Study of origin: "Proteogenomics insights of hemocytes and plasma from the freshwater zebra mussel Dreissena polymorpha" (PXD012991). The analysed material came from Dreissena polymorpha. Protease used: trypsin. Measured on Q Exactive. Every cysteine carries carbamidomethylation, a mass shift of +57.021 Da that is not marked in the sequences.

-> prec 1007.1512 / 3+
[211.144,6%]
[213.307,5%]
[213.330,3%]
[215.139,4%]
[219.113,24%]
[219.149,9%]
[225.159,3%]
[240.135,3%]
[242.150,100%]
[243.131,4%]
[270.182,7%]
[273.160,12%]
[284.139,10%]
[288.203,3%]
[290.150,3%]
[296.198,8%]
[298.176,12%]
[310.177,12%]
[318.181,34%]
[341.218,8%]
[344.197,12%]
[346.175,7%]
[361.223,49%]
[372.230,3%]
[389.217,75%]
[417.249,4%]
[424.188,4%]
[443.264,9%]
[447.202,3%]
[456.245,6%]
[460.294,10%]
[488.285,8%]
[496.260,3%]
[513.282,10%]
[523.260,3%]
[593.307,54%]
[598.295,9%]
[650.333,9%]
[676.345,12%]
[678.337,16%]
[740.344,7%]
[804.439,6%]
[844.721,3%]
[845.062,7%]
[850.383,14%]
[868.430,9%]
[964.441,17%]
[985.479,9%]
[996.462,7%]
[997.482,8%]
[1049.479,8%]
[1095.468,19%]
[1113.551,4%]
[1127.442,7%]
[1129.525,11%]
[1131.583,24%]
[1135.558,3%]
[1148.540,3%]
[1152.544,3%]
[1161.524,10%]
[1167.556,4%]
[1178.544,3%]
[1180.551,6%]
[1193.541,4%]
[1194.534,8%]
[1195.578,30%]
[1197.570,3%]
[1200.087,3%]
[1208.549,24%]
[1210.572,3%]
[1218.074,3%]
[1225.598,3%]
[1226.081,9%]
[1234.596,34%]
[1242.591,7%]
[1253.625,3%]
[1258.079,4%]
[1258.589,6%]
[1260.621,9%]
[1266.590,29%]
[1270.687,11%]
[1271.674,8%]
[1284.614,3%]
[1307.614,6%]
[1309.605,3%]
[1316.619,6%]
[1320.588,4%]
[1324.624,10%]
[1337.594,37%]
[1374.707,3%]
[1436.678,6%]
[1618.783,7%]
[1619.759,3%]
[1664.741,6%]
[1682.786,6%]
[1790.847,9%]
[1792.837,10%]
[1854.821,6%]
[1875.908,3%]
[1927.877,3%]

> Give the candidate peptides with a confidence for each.
AVAFVPISGWHGDNMIEPTEKM(+15.99)PWYK
Chance of being right: 99%
Other possibilities: -

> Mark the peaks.
242.150 (b3) | 298.176 (internal-PIS) | 310.177 (y2) | 318.181 (internal-VAF) | 344.197 (internal-FVP) | 361.223 (a4) | 389.217 (b4) | 417.249 (internal-VAFV) | 447.202 (internal-PWY) | 456.245 (internal-PTEK) | 460.294 (a5) | 488.285 (b5) | 496.260 (y3) | 593.307 (y4) | 598.295 (y9(2+)) | 676.345 (y5-CH4SO) | 678.337 (internal-PISGWH) | 740.344 (y5) | 804.439 (y6-CH4SO) | 868.430 (y6) | 996.462 (y16(2+)) | 997.482 (y7) | 1129.525 (y19-CH4SO(2+)) | 1131.583 (y9-CH4SO) | 1161.524 (y19(2+)) | 1178.544 (y9-NH3) | 1195.578 (y9) | 1218.074 (y20(2+)) | 1234.596 (y21-CH4SO(2+)) | 1258.079 (y21-NH3(2+)) | 1258.589 (y21-NH3(2+) M+1) | 1260.621 (y10-CH4SO) | 1266.590 (y21(2+)) | 1307.614 (y10-NH3) | 1324.624 (y10) | 1682.786 (y13) | 1790.847 (y15-CH4SO) | 1854.821 (y15)

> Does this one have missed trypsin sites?
Count: 1. Location: after K21.